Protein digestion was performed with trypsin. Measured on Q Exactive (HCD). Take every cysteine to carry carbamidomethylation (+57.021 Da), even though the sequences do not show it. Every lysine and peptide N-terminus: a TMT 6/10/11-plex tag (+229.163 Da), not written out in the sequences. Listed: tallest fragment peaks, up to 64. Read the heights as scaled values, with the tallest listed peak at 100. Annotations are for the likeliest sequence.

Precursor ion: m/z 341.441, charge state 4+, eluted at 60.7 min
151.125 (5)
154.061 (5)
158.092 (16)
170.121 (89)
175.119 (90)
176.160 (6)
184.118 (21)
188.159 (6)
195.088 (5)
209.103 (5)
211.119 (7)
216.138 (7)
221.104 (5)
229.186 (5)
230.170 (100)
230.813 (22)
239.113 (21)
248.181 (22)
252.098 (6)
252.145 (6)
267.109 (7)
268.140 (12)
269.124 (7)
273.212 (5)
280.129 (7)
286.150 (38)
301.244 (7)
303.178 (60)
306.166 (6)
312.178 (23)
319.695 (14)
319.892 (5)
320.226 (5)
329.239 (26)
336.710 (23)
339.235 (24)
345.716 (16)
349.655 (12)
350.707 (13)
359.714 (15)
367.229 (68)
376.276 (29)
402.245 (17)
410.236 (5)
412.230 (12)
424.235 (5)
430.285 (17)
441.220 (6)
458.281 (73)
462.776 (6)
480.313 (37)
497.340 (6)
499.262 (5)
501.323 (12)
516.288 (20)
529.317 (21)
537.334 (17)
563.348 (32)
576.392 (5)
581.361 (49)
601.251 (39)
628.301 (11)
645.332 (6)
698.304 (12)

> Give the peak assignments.
y1-NH3	158.092
y1	175.119
b1(2+)	184.118
int TH-CO	211.119
int TH-H2O	221.104
whole tag	230.170
int TH	239.113
int HE	267.109
y2-NH3	286.150
y2	303.178
a1	339.235
b4-H2O(2+)	350.707
b4(2+)	359.714
b1	367.229
y3	402.245
b5(2+)	424.235
b2	480.313
y4-NH3	499.262
y4	516.288
b3-H2O	563.348
b3	581.361
y5-NH3	628.301
y5	645.332

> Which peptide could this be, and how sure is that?
HLTHENVQR (confident)
Probably mixed in: VEAHPCEHR (4+), giving y2 312.178, y3 441.220, b2 458.281, b3 529.317, y4 601.251, y5 698.304